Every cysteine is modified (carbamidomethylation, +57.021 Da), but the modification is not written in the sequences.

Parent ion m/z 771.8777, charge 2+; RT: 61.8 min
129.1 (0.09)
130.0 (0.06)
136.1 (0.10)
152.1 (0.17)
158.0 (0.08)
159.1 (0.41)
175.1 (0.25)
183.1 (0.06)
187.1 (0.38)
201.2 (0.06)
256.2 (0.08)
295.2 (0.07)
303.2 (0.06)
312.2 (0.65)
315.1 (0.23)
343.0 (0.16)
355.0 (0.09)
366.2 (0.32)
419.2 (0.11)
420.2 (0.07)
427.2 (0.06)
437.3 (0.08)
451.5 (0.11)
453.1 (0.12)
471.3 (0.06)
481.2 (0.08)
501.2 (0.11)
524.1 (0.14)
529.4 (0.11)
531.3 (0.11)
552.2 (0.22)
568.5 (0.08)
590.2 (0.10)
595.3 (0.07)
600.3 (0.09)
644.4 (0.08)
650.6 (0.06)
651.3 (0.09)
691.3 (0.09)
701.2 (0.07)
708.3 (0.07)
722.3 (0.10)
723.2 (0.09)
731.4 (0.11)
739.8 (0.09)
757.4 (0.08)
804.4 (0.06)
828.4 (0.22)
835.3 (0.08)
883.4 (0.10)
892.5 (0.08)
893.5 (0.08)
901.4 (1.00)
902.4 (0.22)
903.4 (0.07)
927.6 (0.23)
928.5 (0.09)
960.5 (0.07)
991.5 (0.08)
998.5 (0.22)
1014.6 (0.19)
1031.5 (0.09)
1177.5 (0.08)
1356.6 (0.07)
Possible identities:
* DNGGHAVALLWSM[Oxidation]R [0.99]
Modified residues: oxidation on M13 | Molecular formula: C66H103N21O20S | Precursor error: -0.0 ppm | Source protein: AMP-dependent synthetase and ligase (MSMEI_5255, I7FS83) | Residues: 252-265 | Taxon: Mycolicibacterium smegmatis
Ion assignments: imm W 159.1; y1 175.1; b6 552.2; a6 524.1; a5 453.1; b8 722.3; y10²⁺ 600.3; y5-NH3 691.3; b7 651.3; b5 481.2; y8 991.5; y1-NH3 158.0; y7 892.5; b9 835.3; y4 595.3; y5 708.3; y6-NH3 804.4

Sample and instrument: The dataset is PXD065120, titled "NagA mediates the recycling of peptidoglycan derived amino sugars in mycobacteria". Source organism: Mycolicibacterium smegmatis. Sample details: material: whole cells; medium: Middlebrook 7H9; time: mid-exponential phase (OD600 0.8); genotype: nagA deletion mutant. Digestion: trypsin. The peptides were measured on Orbitrap Fusion. Fragment tolerance: 0.5 m/z.